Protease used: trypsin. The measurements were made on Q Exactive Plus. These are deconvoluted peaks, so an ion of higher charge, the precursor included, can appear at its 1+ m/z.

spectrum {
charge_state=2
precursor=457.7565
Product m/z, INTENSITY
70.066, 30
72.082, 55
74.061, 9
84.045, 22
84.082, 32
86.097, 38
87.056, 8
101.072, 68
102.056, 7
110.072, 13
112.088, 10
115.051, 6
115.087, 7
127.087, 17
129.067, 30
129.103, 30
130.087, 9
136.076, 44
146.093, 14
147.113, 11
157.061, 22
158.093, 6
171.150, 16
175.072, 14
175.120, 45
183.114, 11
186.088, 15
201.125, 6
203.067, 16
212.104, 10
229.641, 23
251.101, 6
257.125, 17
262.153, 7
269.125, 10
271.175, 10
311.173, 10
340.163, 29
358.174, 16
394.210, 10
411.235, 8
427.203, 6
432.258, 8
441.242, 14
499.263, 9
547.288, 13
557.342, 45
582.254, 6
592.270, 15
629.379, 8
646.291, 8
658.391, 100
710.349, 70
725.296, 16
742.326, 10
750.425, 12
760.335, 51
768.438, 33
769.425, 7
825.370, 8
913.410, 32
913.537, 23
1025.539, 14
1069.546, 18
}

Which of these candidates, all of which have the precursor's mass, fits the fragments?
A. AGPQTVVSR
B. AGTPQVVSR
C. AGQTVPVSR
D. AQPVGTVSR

C = AGQTVPVSR. b and y ion matches: 3 for A, 3 for B, 8 for C and 2 for D.

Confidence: 99%
Ions assigned: {"70.066": "P immonium", "72.082": "V immonium", "74.061": "T immonium", "84.045": "Q-NH3 immonium", "101.072": "a2", "112.088": "R-NH3 immonium", "129.067": "b2", "158.093": "y1-NH3", "175.120": "y1", "183.114": "int TV-H2O", "186.088": "int GQ", "201.125": "int TV", "229.641": "y4^2+", "257.125": "b3", "262.153": "y2", "340.163": "b4-H2O", "358.174": "b4", "557.342": "y5", "658.391": "y6", "768.438": "y7-H2O", "769.425": "y7-NH3"}